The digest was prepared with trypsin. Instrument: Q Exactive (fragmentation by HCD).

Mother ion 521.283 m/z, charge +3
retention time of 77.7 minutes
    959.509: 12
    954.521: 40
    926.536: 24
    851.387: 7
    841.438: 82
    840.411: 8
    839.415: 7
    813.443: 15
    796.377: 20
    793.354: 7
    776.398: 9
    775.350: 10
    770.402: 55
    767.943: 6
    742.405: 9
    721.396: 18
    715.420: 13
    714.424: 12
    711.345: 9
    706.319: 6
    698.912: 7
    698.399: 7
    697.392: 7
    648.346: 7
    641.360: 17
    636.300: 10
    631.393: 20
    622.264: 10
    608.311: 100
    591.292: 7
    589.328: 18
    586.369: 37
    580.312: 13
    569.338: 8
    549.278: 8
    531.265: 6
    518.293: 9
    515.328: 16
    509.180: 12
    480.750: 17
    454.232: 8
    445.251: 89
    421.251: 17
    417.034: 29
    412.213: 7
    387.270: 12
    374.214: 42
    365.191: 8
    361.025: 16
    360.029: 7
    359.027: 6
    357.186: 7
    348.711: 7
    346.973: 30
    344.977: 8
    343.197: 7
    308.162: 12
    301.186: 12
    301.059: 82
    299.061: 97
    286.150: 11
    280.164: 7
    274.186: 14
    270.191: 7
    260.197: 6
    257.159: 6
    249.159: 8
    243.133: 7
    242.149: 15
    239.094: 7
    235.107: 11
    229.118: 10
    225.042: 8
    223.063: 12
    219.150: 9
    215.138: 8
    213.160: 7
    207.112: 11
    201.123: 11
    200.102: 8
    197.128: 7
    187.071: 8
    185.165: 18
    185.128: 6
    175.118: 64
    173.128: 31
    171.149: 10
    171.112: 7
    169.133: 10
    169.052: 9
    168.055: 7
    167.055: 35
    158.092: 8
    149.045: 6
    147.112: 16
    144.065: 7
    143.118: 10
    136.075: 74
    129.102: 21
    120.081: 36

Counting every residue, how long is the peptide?
13 residues in total.

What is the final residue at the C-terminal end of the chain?
Arginine [R].

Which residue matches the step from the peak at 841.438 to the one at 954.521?
Gap: 113.083 | Match: leucine or isoleucine (L/I) | Residue mass: 113.084

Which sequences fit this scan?
#1 LRLEEEALYAAQR (99%)

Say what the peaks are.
{"175.12": "y1", "374.21": "y3", "445.25": "y4", "608.31": "y5", "721.40": "y6", "270.19": "b2", "641.36": "b5", "770.40": "b6", "841.44": "b7", "954.52": "b8", "158.09": "y1-NH3", "286.15": "y2-NH3", "357.19": "y3-NH3", "591.29": "y5-NH3", "742.41": "a6", "813.44": "a7", "136.08": "Y immonium"}

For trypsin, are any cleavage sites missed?
The count is 1, after R2.

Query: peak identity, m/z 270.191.
The peak at m/z 270.191 is assigned to b2, which represents the first 2 residues (LR), charge 1+.

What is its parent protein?
AP-1 complex-associated regulatory protein (AP1AR, Q63HQ0), residues 102 to 114.

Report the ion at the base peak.
The annotation at m/z 608.311 is y5, which stands for the last 5 residues (YAAQR), charge 1+.